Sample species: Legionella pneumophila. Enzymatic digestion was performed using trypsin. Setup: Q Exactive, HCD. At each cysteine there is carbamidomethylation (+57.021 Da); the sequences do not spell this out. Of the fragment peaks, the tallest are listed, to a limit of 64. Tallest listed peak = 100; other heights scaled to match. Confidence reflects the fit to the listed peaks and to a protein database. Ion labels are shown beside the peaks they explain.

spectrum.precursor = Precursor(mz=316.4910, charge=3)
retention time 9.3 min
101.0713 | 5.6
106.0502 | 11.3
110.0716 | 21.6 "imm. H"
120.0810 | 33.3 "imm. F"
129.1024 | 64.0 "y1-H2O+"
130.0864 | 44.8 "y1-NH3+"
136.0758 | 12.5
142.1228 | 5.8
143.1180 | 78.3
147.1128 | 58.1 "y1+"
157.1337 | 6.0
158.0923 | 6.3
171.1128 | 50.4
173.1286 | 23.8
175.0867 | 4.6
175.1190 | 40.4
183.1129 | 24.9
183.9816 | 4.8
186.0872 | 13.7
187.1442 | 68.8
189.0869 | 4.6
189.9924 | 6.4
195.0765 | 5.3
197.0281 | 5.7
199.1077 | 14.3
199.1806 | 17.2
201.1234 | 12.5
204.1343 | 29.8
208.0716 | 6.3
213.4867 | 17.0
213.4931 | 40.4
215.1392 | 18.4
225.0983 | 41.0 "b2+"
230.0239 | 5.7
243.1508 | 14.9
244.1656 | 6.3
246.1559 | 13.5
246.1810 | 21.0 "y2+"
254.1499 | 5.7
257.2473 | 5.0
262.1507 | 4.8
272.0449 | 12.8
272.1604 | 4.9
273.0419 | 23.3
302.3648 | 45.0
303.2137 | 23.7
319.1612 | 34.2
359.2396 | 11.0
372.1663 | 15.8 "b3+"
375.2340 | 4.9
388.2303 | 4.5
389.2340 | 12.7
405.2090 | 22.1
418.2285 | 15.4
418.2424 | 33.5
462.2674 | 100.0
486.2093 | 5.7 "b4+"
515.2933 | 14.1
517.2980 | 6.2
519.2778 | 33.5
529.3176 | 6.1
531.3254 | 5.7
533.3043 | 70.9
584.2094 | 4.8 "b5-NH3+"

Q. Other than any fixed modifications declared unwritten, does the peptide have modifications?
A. None to report.

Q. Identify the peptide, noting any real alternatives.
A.
  SHFNDTVK 0.98

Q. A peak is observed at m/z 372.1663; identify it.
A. At m/z 372.1663 the ion is b3+, which denotes the first 3 residues (SHF), charge 1+.